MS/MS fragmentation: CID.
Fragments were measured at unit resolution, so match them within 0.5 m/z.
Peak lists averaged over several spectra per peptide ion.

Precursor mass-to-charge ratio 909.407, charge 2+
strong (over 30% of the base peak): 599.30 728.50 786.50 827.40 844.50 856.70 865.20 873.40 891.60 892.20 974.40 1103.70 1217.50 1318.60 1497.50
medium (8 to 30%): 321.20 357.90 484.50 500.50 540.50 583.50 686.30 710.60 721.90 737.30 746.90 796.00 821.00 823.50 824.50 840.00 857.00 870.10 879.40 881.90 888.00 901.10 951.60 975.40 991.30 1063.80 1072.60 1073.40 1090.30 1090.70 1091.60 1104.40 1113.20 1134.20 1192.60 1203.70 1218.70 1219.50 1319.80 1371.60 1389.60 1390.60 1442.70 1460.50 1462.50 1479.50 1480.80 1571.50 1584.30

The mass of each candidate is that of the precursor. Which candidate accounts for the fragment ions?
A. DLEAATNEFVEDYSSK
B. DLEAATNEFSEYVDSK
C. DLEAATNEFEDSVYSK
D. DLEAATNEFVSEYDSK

(A)

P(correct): 99%
Assignments:
321.20 → y3
599.30 → y5
728.50 → y6
786.50 → y14-H2O^2+
827.40 → y7
844.50 → b8
974.40 → y8
975.40 → y8 M+1
991.30 → b9
1072.60 → b10-H2O
1073.40 → b10-NH3
1090.70 → b10
1103.70 → y9
1217.50 → y10
1218.70 → y10 M+1
1219.50 → b11
1318.60 → y11
1371.60 → y12-H2O
1389.60 → y12
1390.60 → y12 M+1
1442.70 → y13-H2O
1460.50 → y13
1479.50 → b13-H2O
1497.50 → b13